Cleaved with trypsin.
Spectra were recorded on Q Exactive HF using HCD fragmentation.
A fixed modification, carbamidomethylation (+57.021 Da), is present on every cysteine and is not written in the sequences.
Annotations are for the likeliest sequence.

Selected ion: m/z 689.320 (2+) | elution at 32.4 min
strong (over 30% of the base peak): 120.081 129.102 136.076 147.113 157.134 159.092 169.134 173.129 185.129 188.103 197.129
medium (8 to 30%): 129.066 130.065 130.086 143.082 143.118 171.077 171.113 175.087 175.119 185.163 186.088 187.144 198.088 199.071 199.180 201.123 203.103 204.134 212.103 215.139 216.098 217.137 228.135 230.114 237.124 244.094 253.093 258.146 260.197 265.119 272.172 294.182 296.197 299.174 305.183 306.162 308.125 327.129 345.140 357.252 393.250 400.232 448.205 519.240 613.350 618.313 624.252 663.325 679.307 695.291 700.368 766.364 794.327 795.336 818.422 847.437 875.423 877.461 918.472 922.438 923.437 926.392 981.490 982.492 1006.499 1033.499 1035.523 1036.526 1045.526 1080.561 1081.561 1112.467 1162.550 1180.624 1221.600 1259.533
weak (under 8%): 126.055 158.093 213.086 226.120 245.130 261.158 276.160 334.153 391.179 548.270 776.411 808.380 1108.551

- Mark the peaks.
  147.11 → y1
294.18 → y2
393.25 → y3
700.37 → y6
847.44 → y7
918.47 → y8
1033.50 → y9
1162.55 → y10
216.10 → b2
345.14 → b3
129.10 → y1-H2O
130.09 → y1-NH3
198.09 → b2-H2O
199.07 → b2-NH3
327.13 → b3-H2O
188.10 → a2
308.13 → SGY internal
120.08 → Imm-F
136.08 → Imm-Y

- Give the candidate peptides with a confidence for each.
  {"NTEDAFSGYVFK": 0.99}
Probably mixed in: HDAWNALFWCNHDQPR, 3+, precursor 689.64. Ions: y1 175.12, b2 253.09, y2 272.17, y3 400.23, b5 624.25, b6 695.29, y6 766.36, b7 808.38, y7 926.39, y8 1112.47, y9 1259.53